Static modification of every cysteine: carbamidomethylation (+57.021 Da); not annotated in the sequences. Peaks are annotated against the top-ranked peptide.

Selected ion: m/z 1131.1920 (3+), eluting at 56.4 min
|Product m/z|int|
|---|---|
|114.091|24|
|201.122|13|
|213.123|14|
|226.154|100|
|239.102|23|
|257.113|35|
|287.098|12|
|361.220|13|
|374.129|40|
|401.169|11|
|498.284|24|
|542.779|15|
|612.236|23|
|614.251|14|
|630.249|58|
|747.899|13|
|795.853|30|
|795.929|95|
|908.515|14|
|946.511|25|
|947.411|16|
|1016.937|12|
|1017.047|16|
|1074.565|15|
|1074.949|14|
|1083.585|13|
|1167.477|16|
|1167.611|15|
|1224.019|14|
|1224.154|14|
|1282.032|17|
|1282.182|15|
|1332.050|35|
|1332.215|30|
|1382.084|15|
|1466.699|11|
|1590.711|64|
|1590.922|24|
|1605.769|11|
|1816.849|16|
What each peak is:
y3 +SVR 361.220
y4 +H 498.284
b2 +[+42.0106]-VD 257.113
b4 +SG 401.169
b6 +ND 630.249
b2-H2O 239.102
b6-H2O 612.236
a1 114.091
int. GND 287.098
Sequence: [+42.0106]-VDSGNDVTDIADDGCPKPPEIAHGYVEHSVR [60%]; or something else [40%]
Observed mass: 3390.554 Da

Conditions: Sample species: Homo sapiens. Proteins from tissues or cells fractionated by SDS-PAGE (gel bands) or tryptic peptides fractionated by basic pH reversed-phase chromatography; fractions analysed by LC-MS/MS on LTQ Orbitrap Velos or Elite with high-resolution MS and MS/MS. The sample: clinical group: histologically normal; time: adult; material: gallbladder; extract: SDS-PAGE gel protein fractionation; method: gel fractionation, LTQ Orbitrap Elite; fraction: 21. The spectra were recorded with HCD fragmentation.